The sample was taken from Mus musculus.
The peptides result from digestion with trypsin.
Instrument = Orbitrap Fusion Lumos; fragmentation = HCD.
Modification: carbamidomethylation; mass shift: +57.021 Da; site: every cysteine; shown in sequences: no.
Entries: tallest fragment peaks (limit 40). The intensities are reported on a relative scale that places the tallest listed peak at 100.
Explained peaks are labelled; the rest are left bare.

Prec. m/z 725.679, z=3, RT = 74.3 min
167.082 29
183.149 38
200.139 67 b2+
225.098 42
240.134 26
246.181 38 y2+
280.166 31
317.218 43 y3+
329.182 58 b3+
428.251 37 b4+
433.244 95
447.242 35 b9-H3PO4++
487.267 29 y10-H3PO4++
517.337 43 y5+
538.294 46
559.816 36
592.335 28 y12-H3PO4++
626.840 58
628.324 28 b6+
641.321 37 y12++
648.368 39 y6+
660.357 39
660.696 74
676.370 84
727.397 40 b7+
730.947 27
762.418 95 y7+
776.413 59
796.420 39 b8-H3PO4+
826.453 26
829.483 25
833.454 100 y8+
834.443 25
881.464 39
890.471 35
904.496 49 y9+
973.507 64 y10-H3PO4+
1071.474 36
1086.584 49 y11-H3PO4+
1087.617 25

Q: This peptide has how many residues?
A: Its length is 20 residues.

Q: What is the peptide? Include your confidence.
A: AKEVAEVS[+79.9663]PLS[+79.9663]AANMSIAVK (prob. 99%)

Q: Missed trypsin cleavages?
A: Missed after K2; count 1.

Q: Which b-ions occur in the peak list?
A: b2, b3, b4, b6 and b7.

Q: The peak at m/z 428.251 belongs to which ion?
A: That peak, m/z 428.251, is b4+: the first 4 residues (AKEV), charge 1+.